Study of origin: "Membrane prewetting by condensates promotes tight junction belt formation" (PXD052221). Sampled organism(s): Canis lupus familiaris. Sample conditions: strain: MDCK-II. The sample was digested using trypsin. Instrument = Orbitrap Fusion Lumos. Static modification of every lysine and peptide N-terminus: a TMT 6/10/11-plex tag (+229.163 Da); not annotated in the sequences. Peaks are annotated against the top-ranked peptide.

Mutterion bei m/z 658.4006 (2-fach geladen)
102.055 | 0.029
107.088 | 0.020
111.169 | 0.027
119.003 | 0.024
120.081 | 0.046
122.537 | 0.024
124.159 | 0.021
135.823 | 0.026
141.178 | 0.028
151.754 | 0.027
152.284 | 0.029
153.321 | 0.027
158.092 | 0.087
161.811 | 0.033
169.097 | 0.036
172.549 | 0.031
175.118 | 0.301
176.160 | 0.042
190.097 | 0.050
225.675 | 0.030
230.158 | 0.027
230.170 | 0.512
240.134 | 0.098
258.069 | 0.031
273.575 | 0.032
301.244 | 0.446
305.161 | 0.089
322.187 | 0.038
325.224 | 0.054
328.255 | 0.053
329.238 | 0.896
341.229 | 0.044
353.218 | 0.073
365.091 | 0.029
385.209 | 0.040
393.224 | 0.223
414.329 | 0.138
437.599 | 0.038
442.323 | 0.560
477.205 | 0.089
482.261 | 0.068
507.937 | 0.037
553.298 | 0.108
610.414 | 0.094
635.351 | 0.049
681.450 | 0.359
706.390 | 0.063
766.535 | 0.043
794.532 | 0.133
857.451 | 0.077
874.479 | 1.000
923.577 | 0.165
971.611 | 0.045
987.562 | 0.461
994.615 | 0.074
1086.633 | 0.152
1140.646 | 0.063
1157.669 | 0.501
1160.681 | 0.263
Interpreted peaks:
175.118	y(1) +R
322.187	y(2) +F
393.224	y(3) +A
635.351	y(5) +LE
706.390	y(6) +A
874.479	y(8) +PA
987.562	y(9) +I
329.238	b(1) +V
442.323	b(2) +I
610.414	b(4) +PA
681.450	b(5) +A
794.532	b(6) +L
923.577	b(7) +E
994.615	b(8) +A
158.092	y(1)-NH3
305.161	y(2)-NH3
857.451	y(8)-NH3
301.244	a(1)
414.329	a(2)
766.535	a(6)
169.097	internal PA
240.134	internal PAA
353.218	internal IPAA
385.209	internal AALE
482.261	internal PAALE
553.298	internal PAALEA
102.055	imm E
120.081	imm F
230.170	cleaved tag
Top candidate: VIPAALEAFR
Confidence in the match: 99%
Modifications: only the fixed ones
Formula: C59[13C]4H103N14[15N]O15
Calculated mass: 1314.7863 Da
Precursor mass error: +0.3 ppm
Matched intensity: 77%
Bond coverage: 8 of 9
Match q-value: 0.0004
Measured neutral mass: 1314.787 Da